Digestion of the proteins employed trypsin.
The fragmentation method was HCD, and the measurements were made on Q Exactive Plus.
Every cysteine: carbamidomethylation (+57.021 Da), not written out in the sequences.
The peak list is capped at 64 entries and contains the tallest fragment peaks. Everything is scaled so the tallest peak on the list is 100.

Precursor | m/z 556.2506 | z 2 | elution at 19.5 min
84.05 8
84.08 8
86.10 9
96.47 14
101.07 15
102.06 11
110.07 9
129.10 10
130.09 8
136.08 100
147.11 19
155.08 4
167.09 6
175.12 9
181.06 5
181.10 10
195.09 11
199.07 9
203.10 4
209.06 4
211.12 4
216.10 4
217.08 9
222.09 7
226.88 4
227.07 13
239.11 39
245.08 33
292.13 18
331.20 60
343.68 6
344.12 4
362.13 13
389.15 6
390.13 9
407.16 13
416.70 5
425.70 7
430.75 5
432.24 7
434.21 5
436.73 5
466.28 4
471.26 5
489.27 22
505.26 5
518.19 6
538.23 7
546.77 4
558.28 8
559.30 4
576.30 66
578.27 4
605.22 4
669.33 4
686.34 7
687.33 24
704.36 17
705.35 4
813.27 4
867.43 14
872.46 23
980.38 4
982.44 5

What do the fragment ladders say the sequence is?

The uncharged mass of the precursor at m/z 556.2506 (2+) is 1110.487 Da.

y-ion ladder, read starting at the C-terminus, from H2O plus a proton (19.018):
y1 147.11: +128.09 = K
y3 331.20: +184.09 = a gap that may be P + S (this step gives no order)
y4 432.24: +101.04 = T
y5 489.27: +57.03 = G
y6 576.30: +87.03 = S
y7 704.36: +128.06 = Q
y8 867.43: +163.07 = Y
y9 982.44: +115.01 = D
From the final y ion to the whole peptide (MH+): 129.05 = E

Putting the steps together: EDYQSGT<gap 184.09>K. This is not a full sequence.

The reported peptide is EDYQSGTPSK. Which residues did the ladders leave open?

- PS: calculated 184.085, observed 184.09
The whole peptide comes to 1110.483 Da, against 1110.487 measured.

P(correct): 0.99
Fragment annotation: [(147.11, "y1 +K"), (331.20, "y3 +PS"), (432.24, "y4 +T"), (489.27, "y5 +G"), (576.30, "y6 +S"), (704.36, "y7 +Q"), (867.43, "y8 +Y"), (434.21, "y8^2"), (982.44, "y9 +D"), (245.08, "b2 +ED"), (129.10, "y1-18"), (130.09, "y1-17"), (471.26, "y5-18"), (558.28, "y6-18"), (686.34, "y7-18"), (687.33, "y7-17"), (343.68, "y7-18^2"), (425.70, "y8-17^2"), (227.07, "b2-18"), (390.13, "b3-18"), (518.19, "b4-18"), (605.22, "b5-18"), (102.06, "a1"), (217.08, "a2"), (216.10, "internal QS"), (292.13, "internal YQ"), (407.16, "internal DYQ"), (84.05, "immonium E-18"), (84.08, "immonium K-17"), (101.07, "immonium Q"), (136.08, "immonium Y")]